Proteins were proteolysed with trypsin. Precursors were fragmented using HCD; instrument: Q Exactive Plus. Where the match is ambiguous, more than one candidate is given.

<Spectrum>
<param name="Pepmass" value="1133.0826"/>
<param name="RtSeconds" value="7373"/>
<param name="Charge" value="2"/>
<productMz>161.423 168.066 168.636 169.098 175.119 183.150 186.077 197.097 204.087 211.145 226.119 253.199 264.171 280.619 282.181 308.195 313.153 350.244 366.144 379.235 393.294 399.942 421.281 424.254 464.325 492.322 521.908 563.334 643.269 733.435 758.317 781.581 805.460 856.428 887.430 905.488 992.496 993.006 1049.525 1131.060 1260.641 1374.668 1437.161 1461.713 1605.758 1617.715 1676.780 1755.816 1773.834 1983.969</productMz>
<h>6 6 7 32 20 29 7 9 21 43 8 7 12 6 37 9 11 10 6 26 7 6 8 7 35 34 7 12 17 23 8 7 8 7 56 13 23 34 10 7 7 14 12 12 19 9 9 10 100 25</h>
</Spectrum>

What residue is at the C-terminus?
R, arginine.

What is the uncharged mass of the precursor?
It is 2264.151 Da, since (m/z − 1.00728) × 2 gives that value.

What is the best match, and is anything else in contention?
APLPLPAGSSGGEPEGDAVAGFLR, probability 0.99

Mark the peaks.
y1 175.12
y5 563.33
y7 733.44
y9 905.49
y12 1260.64
y14 1374.67
y15 1461.71
y17 1605.76
y18 1676.78
y19++ 887.43
y21 1983.97
y21++ 992.50
b2 169.10
b3 282.18
b4 379.24
b5 492.32
y19-H2O 1755.82
b3-H2O 264.17
a5 464.33
int. PL-CO 183.15
int. PL 211.15
int. PAG 226.12
int. PLP 308.20
int. PAGS 313.15
int. PLPL 421.28
y21++ isotope 993.01

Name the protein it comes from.
N-lysine methyltransferase SETD6 (Setd6, Q9CWY3), residues 28 to 51.

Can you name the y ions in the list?
y1, y5, y7, y9, y12, y14, y15, y17, y18, y19 and y21.